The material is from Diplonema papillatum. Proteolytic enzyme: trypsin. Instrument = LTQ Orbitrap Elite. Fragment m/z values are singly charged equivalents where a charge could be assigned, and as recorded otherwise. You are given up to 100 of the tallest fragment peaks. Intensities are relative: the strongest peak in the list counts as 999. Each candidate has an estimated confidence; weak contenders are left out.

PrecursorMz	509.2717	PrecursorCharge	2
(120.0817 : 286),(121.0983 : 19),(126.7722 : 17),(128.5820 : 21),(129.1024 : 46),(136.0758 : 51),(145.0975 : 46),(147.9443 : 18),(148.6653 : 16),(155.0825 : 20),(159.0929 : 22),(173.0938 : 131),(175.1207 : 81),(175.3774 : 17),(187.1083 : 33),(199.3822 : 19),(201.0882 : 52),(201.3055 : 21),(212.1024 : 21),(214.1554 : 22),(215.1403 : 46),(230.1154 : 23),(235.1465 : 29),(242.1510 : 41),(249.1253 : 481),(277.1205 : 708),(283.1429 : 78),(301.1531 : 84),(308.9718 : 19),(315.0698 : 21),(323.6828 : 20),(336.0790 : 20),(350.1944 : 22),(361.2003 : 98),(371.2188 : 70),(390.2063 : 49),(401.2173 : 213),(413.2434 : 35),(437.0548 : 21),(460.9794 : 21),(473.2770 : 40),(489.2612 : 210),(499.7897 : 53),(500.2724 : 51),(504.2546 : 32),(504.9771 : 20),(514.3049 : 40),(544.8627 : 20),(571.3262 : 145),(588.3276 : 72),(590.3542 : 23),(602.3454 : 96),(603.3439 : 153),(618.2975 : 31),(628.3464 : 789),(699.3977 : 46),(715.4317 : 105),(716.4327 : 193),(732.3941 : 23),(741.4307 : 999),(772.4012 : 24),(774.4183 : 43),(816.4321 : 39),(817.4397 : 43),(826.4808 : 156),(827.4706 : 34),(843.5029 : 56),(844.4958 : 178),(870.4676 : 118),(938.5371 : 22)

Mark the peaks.
  175.1207 y1 +R
  401.2173 y3 +PE
  514.3049 y4 +I
  571.3262 y5 +G
  628.3464 y6 +G
  741.4307 y7 +L
  371.2188 y7++
  870.4676 y8 +E
  277.1205 b2 +FE
  390.2063 b3 +L
  504.2546 b5 +GG
  249.1253 a2
  500.2724 precursor-H2O++
  120.0817 imm. F

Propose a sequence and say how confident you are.
FELGGIPER
Match confidence: firm, 99%

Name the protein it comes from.
Elongation factor 1 alpha-like protein (C1K9U9), residues 20 to 28.

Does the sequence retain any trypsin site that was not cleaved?
Zero.

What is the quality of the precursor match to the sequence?
By calculation the m/z is 509.2718, which means an error of -0.2 ppm.